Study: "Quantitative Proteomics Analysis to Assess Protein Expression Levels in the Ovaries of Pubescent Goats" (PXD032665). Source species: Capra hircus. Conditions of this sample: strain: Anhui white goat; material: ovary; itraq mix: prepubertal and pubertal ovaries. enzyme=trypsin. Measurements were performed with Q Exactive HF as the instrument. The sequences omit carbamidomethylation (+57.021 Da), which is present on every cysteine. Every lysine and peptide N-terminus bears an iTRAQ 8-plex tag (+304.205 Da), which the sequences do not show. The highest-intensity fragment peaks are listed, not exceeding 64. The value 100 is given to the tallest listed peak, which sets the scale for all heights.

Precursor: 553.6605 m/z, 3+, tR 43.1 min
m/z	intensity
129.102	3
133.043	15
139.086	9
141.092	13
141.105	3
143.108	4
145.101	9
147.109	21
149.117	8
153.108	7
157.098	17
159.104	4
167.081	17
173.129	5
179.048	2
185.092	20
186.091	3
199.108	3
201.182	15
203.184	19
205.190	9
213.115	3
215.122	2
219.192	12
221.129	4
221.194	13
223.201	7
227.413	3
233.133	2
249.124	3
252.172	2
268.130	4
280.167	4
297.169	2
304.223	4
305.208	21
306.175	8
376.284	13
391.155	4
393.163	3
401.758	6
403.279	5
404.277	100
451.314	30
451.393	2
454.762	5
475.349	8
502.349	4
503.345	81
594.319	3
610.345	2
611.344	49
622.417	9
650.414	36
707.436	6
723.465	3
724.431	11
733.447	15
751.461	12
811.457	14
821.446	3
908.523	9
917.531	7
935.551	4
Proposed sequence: VVFTPSICK
Estimated probability: 99%
Formula: C62[13C]14H127N17[15N]2O19S
Error: -5.4 ppm
Intensity explained: 69%
Backbone bonds with an ion: 8 of 8
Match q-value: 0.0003
Stretches of unproven order: none
Annotated peaks:
ion	m/z
b1	404.277
b2	503.345
y2	611.344
b3	650.414
y1	451.314
tag ion	305.208
internal PS	185.092
internal PS-H2O	167.081
internal PS-CO	157.098
b4-H2O	733.447
C(cam) immonium	133.043
y4	811.457
a1	376.284
b4	751.461
y3	724.431
a3	622.417
y5	908.523
y2²⁺	306.175
a2	475.349
b6-H2O	917.531
y5²⁺	454.762
b6	935.551
a4	723.465
internal TP	199.108
y2-NH3	594.319